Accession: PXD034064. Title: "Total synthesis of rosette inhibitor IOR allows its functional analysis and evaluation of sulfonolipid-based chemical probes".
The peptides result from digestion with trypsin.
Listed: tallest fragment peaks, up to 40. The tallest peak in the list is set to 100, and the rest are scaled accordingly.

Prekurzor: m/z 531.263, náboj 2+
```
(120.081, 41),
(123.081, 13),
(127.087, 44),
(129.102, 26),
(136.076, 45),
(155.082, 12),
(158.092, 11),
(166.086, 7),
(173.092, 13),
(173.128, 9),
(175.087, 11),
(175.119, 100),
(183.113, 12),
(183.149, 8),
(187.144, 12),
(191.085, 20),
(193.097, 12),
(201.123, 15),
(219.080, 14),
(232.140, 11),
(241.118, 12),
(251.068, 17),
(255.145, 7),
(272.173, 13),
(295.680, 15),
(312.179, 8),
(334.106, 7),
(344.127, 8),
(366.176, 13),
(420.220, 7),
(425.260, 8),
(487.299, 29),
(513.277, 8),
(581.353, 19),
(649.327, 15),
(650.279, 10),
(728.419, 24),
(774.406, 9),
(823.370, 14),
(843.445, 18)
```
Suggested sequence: M(ox)ADFGVLHR, probability 99%
Modifications: oxidation on M1; Elemental formula: C46H72N14O13S; Matched intensity: 41%; Bond coverage: 6 of 8; From protein: threonine--tRNA ligase (PTSG_08435, F2UJP0); Order taken from the database: M1-A2, G5-V6
Peak annotations:
mz,ion
175.119,y1
312.179,y2
425.260,y3
581.353,y5
728.419,y6
843.445,y7
219.080,b2
334.106,b3
158.092,y1-NH3
155.082,b2-CH4SO
191.085,a2
120.081,Imm-F